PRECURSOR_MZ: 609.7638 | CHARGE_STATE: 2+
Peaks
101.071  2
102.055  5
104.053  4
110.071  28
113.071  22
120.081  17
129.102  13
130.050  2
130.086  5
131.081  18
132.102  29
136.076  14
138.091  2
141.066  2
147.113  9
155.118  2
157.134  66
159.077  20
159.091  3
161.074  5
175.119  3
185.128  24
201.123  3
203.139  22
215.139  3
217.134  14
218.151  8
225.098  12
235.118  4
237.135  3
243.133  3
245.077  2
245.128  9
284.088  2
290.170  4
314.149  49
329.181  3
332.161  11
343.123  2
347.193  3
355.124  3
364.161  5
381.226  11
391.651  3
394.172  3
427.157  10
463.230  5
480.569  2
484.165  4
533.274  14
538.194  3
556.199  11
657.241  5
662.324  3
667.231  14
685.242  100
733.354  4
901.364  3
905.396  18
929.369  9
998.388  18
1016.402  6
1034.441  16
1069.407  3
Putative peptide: HSSDEEPFSAL (confidence 0.90)
Modified residues: none | Elemental formula: C52H75N13O21 | Precursor mass error: -5.7 ppm | Explained intensity: 62% | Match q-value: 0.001 | Measured neutral mass: 1217.513 Da | Termini: one end was not made by the enzyme
Fragment matches: imm(E) 102.055 | imm(H) 110.071 | imm(F) 120.081 | internal SA-CO 131.081 | y_1 132.102 | internal SA-H2O 141.066 | internal SA 159.077 | y_2-H2O 185.128 | y_2 203.139 | internal PF-CO 217.134 | b_2 225.098 | internal DE 245.077 | internal PF 245.128 | y_3 290.170 | internal PFS-H2O 314.149 | internal PFS 332.161 | b_6++ 343.123 | b_7++ 391.651 | b_4 427.157 | b_5-H2O 538.194 | b_5 556.199 | b_6-H2O 667.231 | b_6 685.242 | a_8 901.364 | b_8 929.369 | b_9-H2O 998.388 | b_9 1016.402

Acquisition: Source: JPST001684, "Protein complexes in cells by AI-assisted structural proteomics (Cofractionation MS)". Source organism: Bacillus subtilis subsp. subtilis str. 168. The proteins were cleaved with trypsin. What were the spectra measured on? Q Exactive.